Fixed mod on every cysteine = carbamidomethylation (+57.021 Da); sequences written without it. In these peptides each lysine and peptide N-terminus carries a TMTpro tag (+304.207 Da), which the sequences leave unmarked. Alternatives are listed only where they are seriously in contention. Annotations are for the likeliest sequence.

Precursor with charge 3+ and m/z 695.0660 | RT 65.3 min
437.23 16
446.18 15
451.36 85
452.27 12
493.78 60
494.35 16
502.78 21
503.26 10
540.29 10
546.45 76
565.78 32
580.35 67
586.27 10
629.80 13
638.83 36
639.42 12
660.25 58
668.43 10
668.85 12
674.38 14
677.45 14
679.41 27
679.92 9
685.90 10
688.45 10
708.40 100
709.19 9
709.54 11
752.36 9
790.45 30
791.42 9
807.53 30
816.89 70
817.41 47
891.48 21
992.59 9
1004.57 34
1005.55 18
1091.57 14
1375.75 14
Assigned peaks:
708.40 → y3
451.36 → y1
546.45 → b8++
816.89 → b13++
580.35 → y2
493.78 → b7-H2O++
638.83 → b10++
1004.57 → b7
565.78 → b9-H2O++
807.53 → y4
790.45 → b5
679.41 → b11-H2O++
502.78 → b7++
891.48 → b6
1005.55 → b7 iso1
1091.57 → b8
1375.75 → b11
629.80 → b10-H2O++
452.27 → y1 iso1
540.29 → y7++
791.42 → b5 iso1
752.36 → b12++
992.59 → y6
Top hit: AVTDVTLSGQVQEK
Probability correct: 99%
Other possibilities: none
Precursor error: -2.7 ppm; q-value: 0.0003; Protein match: Uncharacterized protein (KY5_1008, A0A291Q3F3); Location: 622-635; Species: Streptomyces formicae; Measured neutral mass: 2082.176 Da; Residues whose order the peaks leave open: A1-V5, G9-Q10

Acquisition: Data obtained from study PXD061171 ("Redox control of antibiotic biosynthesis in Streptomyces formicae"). Organism of origin: Streptomyces formicae. Sample details: material: whole-cell biomass; medium: SFM agar; time: 5 days growth. Proteolysis: trypsin. MS/MS on Orbitrap Eclipse, fragmentation by CID. Low-resolution MS/MS; allow 0.5 m/z on fragment masses.